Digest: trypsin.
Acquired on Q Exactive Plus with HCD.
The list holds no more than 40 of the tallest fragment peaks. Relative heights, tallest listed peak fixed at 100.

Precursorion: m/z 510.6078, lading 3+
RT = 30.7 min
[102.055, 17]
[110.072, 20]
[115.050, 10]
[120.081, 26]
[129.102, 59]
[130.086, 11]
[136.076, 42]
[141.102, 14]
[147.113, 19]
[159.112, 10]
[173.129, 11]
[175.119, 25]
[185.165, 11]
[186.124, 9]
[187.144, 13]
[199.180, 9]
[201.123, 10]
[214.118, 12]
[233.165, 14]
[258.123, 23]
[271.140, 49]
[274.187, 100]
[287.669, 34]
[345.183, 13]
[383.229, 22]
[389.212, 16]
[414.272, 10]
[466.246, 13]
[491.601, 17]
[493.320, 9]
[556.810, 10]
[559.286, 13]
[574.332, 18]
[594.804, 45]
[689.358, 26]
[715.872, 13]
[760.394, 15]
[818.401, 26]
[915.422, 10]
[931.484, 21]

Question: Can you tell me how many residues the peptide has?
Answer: It contains 12 residues.

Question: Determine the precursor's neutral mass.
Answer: It comes to 1528.802 Da, via (m/z − 1.00728) × 3.

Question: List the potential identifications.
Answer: VK(gg)AWLEDGKDVR (near certain, 99%)

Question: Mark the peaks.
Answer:
175.119,y1+
274.187,y2+
389.212,y3+
574.332,y5+
287.669,y5++
689.358,y6+
345.183,y6++
818.401,y7+
931.484,y8+
466.246,y8++
559.286,y9++
594.804,y10++
715.872,y11++
186.124,internal GK
258.123,internal AW
102.055,immonium E

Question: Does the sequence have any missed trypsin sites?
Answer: No cut occurred after K9, so the count is 1.

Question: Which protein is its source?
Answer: Obg-like ATPase 1 (YchF1, Q9SA73), residues 191 to 202.

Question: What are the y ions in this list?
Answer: y1, y2, y3, y5, y6, y7, y8, y9, y10 and y11.

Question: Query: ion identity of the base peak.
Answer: The ion observed at m/z 274.187 is y2+. It represents the last 2 residues (VR), charge 1+.